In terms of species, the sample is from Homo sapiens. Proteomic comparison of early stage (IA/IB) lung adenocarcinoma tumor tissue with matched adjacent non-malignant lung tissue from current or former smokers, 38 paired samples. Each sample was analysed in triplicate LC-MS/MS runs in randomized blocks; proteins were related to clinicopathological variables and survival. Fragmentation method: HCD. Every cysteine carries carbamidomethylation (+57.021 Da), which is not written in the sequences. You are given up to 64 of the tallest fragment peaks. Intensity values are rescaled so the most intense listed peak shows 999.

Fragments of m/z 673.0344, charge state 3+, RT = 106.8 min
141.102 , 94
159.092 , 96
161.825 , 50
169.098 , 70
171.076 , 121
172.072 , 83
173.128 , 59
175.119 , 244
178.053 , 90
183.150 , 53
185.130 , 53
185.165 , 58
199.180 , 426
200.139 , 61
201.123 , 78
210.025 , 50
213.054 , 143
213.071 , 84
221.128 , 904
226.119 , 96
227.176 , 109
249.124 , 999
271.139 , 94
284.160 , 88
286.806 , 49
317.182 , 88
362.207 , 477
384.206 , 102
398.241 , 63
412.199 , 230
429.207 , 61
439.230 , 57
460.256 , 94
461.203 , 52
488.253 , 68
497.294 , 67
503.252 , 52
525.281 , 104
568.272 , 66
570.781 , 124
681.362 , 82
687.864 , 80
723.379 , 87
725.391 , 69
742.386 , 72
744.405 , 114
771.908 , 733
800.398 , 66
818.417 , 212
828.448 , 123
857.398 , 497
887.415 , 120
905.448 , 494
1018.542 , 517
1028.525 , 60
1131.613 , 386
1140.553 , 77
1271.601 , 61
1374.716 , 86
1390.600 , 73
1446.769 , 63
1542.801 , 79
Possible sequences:
  TFLLPAGWILSHLETYR, probability 99%
Elemental formula: C97H145N23O24
Calculated mass: 2016.0833 Da
Mass error: -0.9 ppm
Taxon: Homo sapiens
Identified fragments:
141.102 , 94 [internal PA-CO]
159.092 , 96 [immonium W]
161.825 , 50 [?]
169.098 , 70 [internal PA]
171.076 , 121 [?]
172.072 , 83 [?]
173.128 , 59 [internal LS-CO]
175.119 , 244 [y1+]
178.053 , 90 [?]
183.150 , 53 [?]
185.130 , 53 [?]
185.165 , 58 [?]
199.180 , 426 [internal LL-CO]
200.139 , 61 [?]
201.123 , 78 [internal LS]
210.025 , 50 [?]
213.054 , 143 [?]
213.071 , 84 [?]
221.128 , 904 [a2+]
226.119 , 96 [internal PAG]
227.176 , 109 [internal LL]
249.124 , 999 [b2+]
271.139 , 94 [?]
284.160 , 88 [?]
286.806 , 49 [?]
317.182 , 88 [?]
362.207 , 477 [b3+]
384.206 , 102 [?]
398.241 , 63 [?]
412.199 , 230 [internal PAGW]
429.207 , 61 [?]
439.230 , 57 [y3+]
460.256 , 94 [?]
461.203 , 52 [?]
488.253 , 68 [?]
497.294 , 67 [?]
503.252 , 52 [?]
525.281 , 104 [internal PAGWI]
568.272 , 66 [y4+]
570.781 , 124 [?]
681.362 , 82 [y5+]
687.864 , 80 [y11++]
723.379 , 87 [y12++]
725.391 , 69 [?]
742.386 , 72 [?]
744.405 , 114 [?]
771.908 , 733 [y13++]
800.398 , 66 [y6-H2O+]
818.417 , 212 [y6+]
828.448 , 123 [y14++]
857.398 , 497 [?]
887.415 , 120 [?]
905.448 , 494 [y7+]
1018.542 , 517 [y8+]
1028.525 , 60 [?]
1131.613 , 386 [y9+]
1140.553 , 77 [?]
1271.601 , 61 [?]
1374.716 , 86 [y11+]
1390.600 , 73 [?]
1446.769 , 63 [?]
1542.801 , 79 [y13+]